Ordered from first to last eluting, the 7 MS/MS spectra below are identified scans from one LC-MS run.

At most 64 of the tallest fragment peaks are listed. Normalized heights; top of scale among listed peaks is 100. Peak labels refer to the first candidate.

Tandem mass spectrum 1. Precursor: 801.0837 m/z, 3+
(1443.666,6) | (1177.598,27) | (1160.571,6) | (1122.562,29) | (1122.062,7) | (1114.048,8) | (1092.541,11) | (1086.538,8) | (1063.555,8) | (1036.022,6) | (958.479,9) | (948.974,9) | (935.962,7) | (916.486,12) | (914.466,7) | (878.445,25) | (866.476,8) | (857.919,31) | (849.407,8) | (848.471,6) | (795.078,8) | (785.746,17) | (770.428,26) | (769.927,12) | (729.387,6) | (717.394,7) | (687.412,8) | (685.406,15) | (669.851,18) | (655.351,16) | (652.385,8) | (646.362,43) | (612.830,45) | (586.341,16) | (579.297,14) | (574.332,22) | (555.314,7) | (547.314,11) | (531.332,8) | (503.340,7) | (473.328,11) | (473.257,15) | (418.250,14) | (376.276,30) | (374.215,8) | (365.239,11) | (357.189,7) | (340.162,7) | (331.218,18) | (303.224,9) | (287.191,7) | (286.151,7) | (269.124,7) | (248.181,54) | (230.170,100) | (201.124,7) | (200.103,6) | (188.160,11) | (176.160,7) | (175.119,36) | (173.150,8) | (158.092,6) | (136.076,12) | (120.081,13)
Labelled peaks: y1 +K[TMT6plex] = 376.28 | y3 +FE = 652.39 | y5 +DV = 866.48 | y7(2+) +AR = 547.31 | y9(2+) +SE = 655.35 | b1 +[TMT6plex]-G = 287.19 | b3 +GE = 473.26 | b4 +L = 586.34 | b5 +V = 685.41 | b6 +Y = 848.47 | b8 +T[Formyl]D = 1092.54 | precursor-18(3+) = 795.08 | immonium F = 120.08 | immonium Y = 136.08 | tag ion = 230.17
Best hit: [TMT6plex]-GGELVYT[Formyl]DSEARDVFEK[TMT6plex]
Probability: 85%
Next best: something unlisted (prob. 15%)
Modifications: a TMT 6/10/11-plex tag on the N-terminus, formylation on T7 and a TMT 6/10/11-plex tag on K17 | Bonds covered: 10 of 16 | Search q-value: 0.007 | Protein's organism: Homo sapiens | Neutral mass: 2400.229 Da

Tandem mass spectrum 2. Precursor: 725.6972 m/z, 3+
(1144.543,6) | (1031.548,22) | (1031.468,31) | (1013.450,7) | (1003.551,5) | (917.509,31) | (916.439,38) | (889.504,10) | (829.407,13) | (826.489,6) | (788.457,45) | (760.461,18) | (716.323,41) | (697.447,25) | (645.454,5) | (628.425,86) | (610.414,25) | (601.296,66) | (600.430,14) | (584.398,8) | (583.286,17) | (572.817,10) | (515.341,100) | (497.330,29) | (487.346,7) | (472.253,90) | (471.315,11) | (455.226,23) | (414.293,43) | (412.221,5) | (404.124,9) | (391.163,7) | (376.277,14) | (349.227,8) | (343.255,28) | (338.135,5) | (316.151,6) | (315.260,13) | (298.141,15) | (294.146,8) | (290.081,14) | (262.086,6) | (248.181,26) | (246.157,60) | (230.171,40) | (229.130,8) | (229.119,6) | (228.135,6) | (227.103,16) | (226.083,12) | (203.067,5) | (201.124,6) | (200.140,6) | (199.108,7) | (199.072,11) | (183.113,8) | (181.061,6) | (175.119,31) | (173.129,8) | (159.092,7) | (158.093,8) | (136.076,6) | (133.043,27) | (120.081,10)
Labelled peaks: y1 +R = 175.12 | y2 +A = 246.16 | y4 +PE = 472.25 | y5 +E = 601.30 | y6 +D = 716.32 | y7 +L = 829.41 | y8 +S = 916.44 | y9 +D = 1031.47 | y10 +L = 1144.54 | b1 +[TMT6plex]-I = 343.26 | b2 +A = 414.29 | b3 +T = 515.34 | b4 +L = 628.43 | b5 +C[Carbamidomethyl] = 788.46 | b7 +EN = 1031.55 | y1-17 = 158.09 | y2-17 = 229.13 | y4-17 = 455.23 | y5-18 = 583.29 | y9-18 = 1013.45 | b3-18 = 497.33 | b4-18 = 610.41 | a1 = 315.26 | a3 = 487.35 | a4 = 600.43 | a5 = 760.46 | a7 = 1003.55 | int(SL-28) = 173.13 | int(SL-18) = 183.11 | int(EP-28) = 199.11 | int(NL-28) = 200.14 | int(SL) = 201.12 | int(DS) = 203.07 | int(EP) = 227.10 | int(NL) = 228.14 | int(LD) = 229.12 | int(C[Carbamidomethyl]E-28) = 262.09 | int(C[Carbamidomethyl]E) = 290.08 | int(PEA) = 298.14 | int(LDS) = 316.15 | int(C[Carbamidomethyl]EN) = 404.12 | immonium C(cam) = 133.04 | tag ion = 230.17
Best hit: [TMT6plex]-IATLC[Carbamidomethyl]ENLDSLDEPEAR
Probability: 99%
Modifications: a TMT 6/10/11-plex tag on the N-terminus and carbamidomethylation on C5 | Bonds covered: 14 of 16 | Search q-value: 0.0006 | Protein's organism: Homo sapiens | Neutral mass: 2174.070 Da

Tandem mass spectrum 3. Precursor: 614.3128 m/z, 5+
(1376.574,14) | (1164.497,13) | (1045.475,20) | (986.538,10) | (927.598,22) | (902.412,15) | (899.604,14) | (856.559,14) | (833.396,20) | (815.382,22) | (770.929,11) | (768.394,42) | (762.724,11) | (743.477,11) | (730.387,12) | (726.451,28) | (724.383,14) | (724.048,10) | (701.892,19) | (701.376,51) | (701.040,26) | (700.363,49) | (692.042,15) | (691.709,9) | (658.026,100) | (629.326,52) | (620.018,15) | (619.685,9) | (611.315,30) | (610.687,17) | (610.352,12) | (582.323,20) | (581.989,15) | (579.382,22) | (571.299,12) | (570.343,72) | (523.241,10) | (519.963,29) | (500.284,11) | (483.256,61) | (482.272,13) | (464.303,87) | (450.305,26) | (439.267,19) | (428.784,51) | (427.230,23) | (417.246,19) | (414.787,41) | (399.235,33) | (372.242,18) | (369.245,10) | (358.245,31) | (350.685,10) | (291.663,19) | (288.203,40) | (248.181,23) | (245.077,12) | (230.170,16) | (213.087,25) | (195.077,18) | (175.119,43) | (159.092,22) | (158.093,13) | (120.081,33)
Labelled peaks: y1 +R = 175.12 | y2 +L = 288.20 | y3 +E = 417.25 | b4 = 743.48 | b4(2+) = 372.24 | b5 +L = 856.56 | b5(2+) = 428.78 | b6 +A = 927.60 | b6(2+) = 464.30 | b8(2+) +PD = 570.34 | b11(3+) +FDR = 519.96 | b12(3+) +W = 581.99 | b13(3+) +L = 619.69 | b14(2+) +D = 986.54 | b14(3+) = 658.03 | b15(3+) +E = 701.04 | b17(3+) +SD = 768.39 | y1-17 = 158.09 | y3-18 = 399.24 | y4-64 = 500.28 | y5-64 = 629.33 | y6-64 = 700.36 | b3-17 = 579.38 | b4-17 = 726.45 | b11-17(2+) = 770.93 | a6 = 899.60 | int(PD) = 213.09 | int(DE) = 245.08 | int(DRWL) = 571.30 | immonium F = 120.08 | immonium W = 159.09 | tag ion = 230.17 | b12(3+)+i = 582.32 | b13(3+)+i = 620.02 | b15(3+)+i = 701.38
Best hit: [TMT6plex]-RPLFLAPDFDRWLDESDAEM[Oxidation]ELR isolated at M+1
Probability: 95%
Modifications: a TMT 6/10/11-plex tag on the N-terminus and oxidation on M20 | Bonds covered: 13 of 22 | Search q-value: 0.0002 | Protein's organism: Homo sapiens | Neutral mass: 3066.528 Da (M+1 peak)

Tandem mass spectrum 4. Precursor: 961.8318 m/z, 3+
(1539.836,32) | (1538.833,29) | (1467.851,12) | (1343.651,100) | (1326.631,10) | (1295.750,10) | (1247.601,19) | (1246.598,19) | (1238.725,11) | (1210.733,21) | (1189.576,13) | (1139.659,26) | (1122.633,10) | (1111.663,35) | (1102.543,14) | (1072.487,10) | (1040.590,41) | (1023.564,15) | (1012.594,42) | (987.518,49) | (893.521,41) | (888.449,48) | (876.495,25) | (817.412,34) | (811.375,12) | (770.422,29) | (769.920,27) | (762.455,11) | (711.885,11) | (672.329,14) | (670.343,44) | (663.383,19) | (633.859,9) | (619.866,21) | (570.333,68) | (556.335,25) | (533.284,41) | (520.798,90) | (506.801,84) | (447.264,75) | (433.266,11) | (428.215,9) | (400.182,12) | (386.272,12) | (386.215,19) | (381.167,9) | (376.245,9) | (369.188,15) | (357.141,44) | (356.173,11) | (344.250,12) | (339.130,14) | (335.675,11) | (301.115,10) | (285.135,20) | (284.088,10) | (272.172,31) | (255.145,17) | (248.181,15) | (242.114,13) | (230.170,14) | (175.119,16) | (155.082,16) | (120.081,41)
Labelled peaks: y1 +R = 175.12 | y2 +P = 272.17 | y3 +N = 386.22 | y4 +F = 533.28 | y5 +H = 670.34 | y5(2+) = 335.68 | y6 +F = 817.41 | y7 +A = 888.45 | y8 +V = 987.52 | y9 +D = 1102.54 | y10 +S = 1189.58 | y11 +G = 1246.60 | y12 +P = 1343.65 | y12(2+) = 672.33 | b1 +[TMT6plex]-R = 386.27 | b5 = 893.52 | b5(2+) = 447.26 | b6 +F = 1040.59 | b6(2+) = 520.80 | b7 +V = 1139.66 | b7(2+) = 570.33 | b8 +V = 1238.73 | b8(2+) = 619.87 | b9 +G = 1295.75 | b11 +QD = 1538.83 | b11(2+) = 769.92 | y2-17 = 255.15 | y3-17 = 369.19 | y12-17 = 1326.63 | b3-17 = 663.38 | b4-17 = 762.46 | b5-17 = 876.50 | b6-17 = 1023.56 | b7-17 = 1122.63 | a6 = 1012.59 | a7 = 1111.66 | a8 = 1210.73 | int(PG) = 155.08 | int(PGS) = 242.11 | int(FH) = 285.14 | int(GQD) = 301.12 | int(AFH) = 356.17 | int(DPGS) = 357.14 | int(VGQD) = 400.18 | immonium F = 120.08 | tag ion = 230.17 | b11(2+)+i = 770.42 | y11+i = 1247.60 | b11+i = 1539.84
Best hit: [TMT6plex]-RFFVNFVVGQDPGSDVAFHFNPR isolated at M+2
Probability: 99%
Modifications: a TMT 6/10/11-plex tag on the N-terminus | Bonds covered: 18 of 22 | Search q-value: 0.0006 | Protein's organism: Homo sapiens | Neutral mass: 2882.474 Da (M+2 peak)

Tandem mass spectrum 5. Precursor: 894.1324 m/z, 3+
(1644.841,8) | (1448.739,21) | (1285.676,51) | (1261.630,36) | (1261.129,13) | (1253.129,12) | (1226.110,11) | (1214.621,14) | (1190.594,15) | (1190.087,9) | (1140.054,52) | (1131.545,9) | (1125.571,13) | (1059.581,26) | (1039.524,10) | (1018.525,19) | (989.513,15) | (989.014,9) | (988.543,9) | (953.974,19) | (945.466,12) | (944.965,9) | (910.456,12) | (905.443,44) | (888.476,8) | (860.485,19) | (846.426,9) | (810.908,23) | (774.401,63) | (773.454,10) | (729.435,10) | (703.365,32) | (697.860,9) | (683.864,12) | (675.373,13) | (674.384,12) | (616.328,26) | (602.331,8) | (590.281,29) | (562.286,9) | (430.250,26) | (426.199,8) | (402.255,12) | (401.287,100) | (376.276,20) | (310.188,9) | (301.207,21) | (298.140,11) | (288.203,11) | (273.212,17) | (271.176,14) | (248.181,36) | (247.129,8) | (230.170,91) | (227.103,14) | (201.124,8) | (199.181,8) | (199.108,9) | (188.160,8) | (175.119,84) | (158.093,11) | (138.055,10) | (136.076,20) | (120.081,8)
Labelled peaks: y1 +R = 175.12 | y2 +L = 288.20 | y3 +I = 401.29 | y6 +ASD = 674.38 | y7 +V = 773.45 | y8 +S = 860.49 | y9 +Q = 988.54 | y10 +A = 1059.58 | y12 +PE = 1285.68 | y13 +Y = 1448.74 | y18(2+) = 989.01 | y20(2+) +C[Carbamidomethyl]L = 1125.57 | y21(2+) +E = 1190.09 | b1 +[TMT6plex]-A = 301.21 | b2 +E = 430.25 | b3 +C[Carbamidomethyl] = 590.28 | b4 +L = 703.37 | b5 +A = 774.40 | b6 +M = 905.44 | b7 +L = 1018.53 | b9(2+) +GR = 616.33 | b10(2+) +Y = 697.86 | b12(2+) +PE = 810.91 | b13(2+) +A = 846.43 | b14(2+) +Q = 910.46 | b15(2+) +S = 953.97 | b19(2+) = 1140.05 | b21(2+) +IL = 1253.13 | y1-17 = 158.09 | y2-17 = 271.18 | y15-17 = 1644.84 | b9-17 = 1214.62 | b15-18(2+) = 944.97 | b15-17(2+) = 945.47 | b19-17(2+) = 1131.55 | a1 = 273.21 | a2 = 402.26 | a3 = 562.29 | a4 = 675.37 | int(PE-28) = 199.11 | int(PE) = 227.10 | int(PEA) = 298.14 | int(PEAQ) = 426.20 | immonium Y = 136.08 | tag ion = 230.17 | y18(2+)+i = 989.51 | y21(2+)+i = 1190.59
Best hit: [TMT6plex]-AEC[Carbamidomethyl]LAMLGRYPEAQSVASDILR isolated at M+1
Probability: 99%
Modifications: a TMT 6/10/11-plex tag on the N-terminus and carbamidomethylation on C3 | Bonds covered: 17 of 21 | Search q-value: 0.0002 | Protein's organism: Homo sapiens | Neutral mass: 2679.375 Da (M+1 peak)

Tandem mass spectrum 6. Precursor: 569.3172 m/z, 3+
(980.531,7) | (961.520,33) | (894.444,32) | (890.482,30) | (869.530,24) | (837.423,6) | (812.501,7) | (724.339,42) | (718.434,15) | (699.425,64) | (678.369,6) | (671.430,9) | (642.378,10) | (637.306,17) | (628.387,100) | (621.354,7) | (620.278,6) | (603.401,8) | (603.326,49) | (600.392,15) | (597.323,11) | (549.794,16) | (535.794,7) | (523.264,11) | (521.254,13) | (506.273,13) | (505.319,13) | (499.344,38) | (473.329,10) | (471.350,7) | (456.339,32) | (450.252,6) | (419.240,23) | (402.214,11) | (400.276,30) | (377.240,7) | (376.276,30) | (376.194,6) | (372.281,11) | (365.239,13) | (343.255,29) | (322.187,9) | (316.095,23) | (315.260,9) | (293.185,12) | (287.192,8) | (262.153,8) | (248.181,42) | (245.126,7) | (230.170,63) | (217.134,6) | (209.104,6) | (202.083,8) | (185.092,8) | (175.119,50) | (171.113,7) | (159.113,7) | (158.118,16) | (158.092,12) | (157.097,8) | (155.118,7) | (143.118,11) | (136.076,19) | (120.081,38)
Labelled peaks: y1 +R = 175.12 | y2 +S = 262.15 | y3 +N = 376.19 | y4 +F = 523.26 | y5 +N = 637.31 | y6 +S = 724.34 | y7 +L = 837.42 | y8 +G = 894.44 | b1 +[TMT6plex]-G = 287.19 | b2 +L = 400.28 | b3 +V = 499.34 | b4 +Q[Deamidated] = 628.39 | b5 +A = 699.43 | b7 +LG = 869.53 | y1-17 = 158.09 | y2-17 = 245.13 | y5-17 = 620.28 | a2 = 372.28 | a3 = 471.35 | a4 = 600.39 | a5 = 671.43 | int(LG-28) = 143.12 | int(LG) = 171.11 | int(SN) = 202.08 | immonium F = 120.08 | tag ion = 230.17
Best hit: [TMT6plex]-GLVQ[Deamidated]ALGLSNFNSR
Probability: 99%
Modifications: a TMT 6/10/11-plex tag on the N-terminus and deamidation on Q4 | Bonds covered: 13 of 13 | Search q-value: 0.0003 | Protein's organism: Homo sapiens | Neutral mass: 1704.930 Da

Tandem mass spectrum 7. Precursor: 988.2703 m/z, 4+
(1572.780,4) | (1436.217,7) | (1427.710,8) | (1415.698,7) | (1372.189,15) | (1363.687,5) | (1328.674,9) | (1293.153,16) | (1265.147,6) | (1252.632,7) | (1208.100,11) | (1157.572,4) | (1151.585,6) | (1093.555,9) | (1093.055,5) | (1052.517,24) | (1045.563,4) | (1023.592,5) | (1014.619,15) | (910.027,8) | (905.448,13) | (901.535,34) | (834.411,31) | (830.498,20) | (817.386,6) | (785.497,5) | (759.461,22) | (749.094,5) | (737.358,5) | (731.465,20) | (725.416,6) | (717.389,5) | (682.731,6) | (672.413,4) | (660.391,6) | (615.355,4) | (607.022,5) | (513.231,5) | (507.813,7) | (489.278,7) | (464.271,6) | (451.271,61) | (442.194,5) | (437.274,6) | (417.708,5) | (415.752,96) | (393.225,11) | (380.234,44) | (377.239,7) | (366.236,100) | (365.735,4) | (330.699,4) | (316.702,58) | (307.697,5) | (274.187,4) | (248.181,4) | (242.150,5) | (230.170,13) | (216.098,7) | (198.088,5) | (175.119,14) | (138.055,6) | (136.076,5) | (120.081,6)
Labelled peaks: y1 +R = 175.12 | y3 +AF = 393.23 | y6 +TNE = 737.36 | y7 +P = 834.41 | y7(2+) = 417.71 | y8 +A = 905.45 | y9 +F = 1052.52 | y10 +V = 1151.59 | y11 +T = 1252.63 | y12 +Y = 1415.70 | y19(2+) = 1093.06 | y20(2+) +E = 1157.57 | y21(2+) +T = 1208.10 | y23(2+) +GL = 1293.15 | y24(2+) +A = 1328.67 | y25(2+) +S = 1372.19 | y26(2+) +Q = 1436.22 | b1 +[TMT6plex]-F = 377.24 | b2 +S = 464.27 | y7-17 = 817.39 | y25-17(2+) = 1363.69 | y26-17(2+) = 1427.71 | b4-64 = 660.39 | b5-64 = 759.46 | b6-64 = 830.50 | b7-64 = 901.54 | b8-64 = 1014.62 | int(SAG-18) = 198.09 | int(SAG) = 216.10 | int(VAA) = 242.15 | int(PTNE) = 442.19 | int(PTNEA) = 513.23 | immonium F = 120.08 | immonium Y = 136.08 | tag ion = 230.17 | y19(2+)+i = 1093.56
Best hit: [TMT6plex]-FSM[Oxidation]LVAAIQSAGLTETLNREGVYTVFAPTNEAFR isolated at M+1
Probability: 90%
Modifications: a TMT 6/10/11-plex tag on the N-terminus and oxidation on M3 | Bonds covered: 18 of 33 | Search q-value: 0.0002 | Protein's organism: Homo sapiens | Neutral mass: 3949.052 Da (M+1 peak)

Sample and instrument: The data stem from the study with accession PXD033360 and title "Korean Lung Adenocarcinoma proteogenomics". Taxonomy: Homo sapiens. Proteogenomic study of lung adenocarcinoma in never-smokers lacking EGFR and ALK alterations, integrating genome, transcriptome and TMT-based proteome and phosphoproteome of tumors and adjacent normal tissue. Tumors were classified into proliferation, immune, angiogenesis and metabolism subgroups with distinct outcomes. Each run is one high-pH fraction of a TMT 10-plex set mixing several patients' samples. Sample details: material: lung tissue; clinical group: never-smoker lung adenocarcinoma without EGFR or ALK alteration; extract: tryptic peptides, high-pH reversed-phase fraction, global proteome; fraction: 1. Digestion: trypsin. Peptides were fragmented with HCD and the spectra were recorded on Q Exactive.